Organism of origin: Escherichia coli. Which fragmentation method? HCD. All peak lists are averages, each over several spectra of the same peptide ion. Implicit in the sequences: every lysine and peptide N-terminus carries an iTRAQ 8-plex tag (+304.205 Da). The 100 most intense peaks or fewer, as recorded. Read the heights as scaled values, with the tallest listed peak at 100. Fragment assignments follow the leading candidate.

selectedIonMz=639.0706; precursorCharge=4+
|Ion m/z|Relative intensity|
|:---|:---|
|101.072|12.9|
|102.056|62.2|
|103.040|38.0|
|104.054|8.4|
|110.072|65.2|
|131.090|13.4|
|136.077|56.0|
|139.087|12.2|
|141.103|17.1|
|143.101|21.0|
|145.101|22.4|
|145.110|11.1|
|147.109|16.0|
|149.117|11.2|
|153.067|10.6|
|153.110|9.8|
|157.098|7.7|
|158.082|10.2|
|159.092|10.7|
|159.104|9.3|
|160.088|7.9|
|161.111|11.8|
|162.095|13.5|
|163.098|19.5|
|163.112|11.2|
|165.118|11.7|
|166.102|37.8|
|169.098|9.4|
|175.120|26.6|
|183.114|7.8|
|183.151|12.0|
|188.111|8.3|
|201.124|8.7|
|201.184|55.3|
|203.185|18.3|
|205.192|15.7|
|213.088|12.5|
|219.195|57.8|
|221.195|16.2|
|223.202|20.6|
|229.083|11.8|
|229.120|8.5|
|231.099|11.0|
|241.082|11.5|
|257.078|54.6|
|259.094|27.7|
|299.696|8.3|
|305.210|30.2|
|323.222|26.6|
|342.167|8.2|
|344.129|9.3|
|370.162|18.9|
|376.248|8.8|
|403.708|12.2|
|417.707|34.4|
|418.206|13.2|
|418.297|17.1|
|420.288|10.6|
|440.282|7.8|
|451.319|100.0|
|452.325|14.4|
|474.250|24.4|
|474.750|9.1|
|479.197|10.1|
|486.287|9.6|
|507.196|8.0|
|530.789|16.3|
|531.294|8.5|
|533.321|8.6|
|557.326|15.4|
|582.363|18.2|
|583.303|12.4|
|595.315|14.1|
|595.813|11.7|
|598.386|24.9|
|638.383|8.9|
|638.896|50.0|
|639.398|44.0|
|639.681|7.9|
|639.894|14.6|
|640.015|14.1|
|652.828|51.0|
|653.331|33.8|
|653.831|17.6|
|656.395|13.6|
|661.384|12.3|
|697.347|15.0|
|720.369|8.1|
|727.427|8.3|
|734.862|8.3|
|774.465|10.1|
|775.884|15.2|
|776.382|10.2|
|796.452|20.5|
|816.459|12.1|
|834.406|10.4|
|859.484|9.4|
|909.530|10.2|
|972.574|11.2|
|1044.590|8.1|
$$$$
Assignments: y1 (451.319), y2 (598.386), y2++ (299.696), y3 (727.427), b2 (583.303), b3 (697.347), b4 (834.406), b4++ (417.707), b5++ (474.250), b6++ (530.789), b7++ (595.315), b8++ (652.828), b10-H2O++ (775.884), a1 (440.282), E immonium (102.056), H immonium (110.072), Y immonium (136.077), tag ion (305.210), b4++ isotope (418.206), y1 isotope (452.325), b5++ isotope (474.750), b6++ isotope (531.294), b7++ isotope (595.813), b8++ isotope (653.331), b8++ 2nd isotope (653.831), b10-H2O++ isotope (776.382)
Rank 1: YDNHLLEDYTEEEFK (confidence 0.99)
Elemental formula: C101[13C]14H169N25[15N]2O38
Calculated mass: 2552.2532 Da
Share of listed intensity explained: 36%
From protein: Ribonucleoside-diphosphate reductase 1 subunit alpha (nrdA, P00452)
Order not fixed by the main ion series: Y1-D2, Y9-E12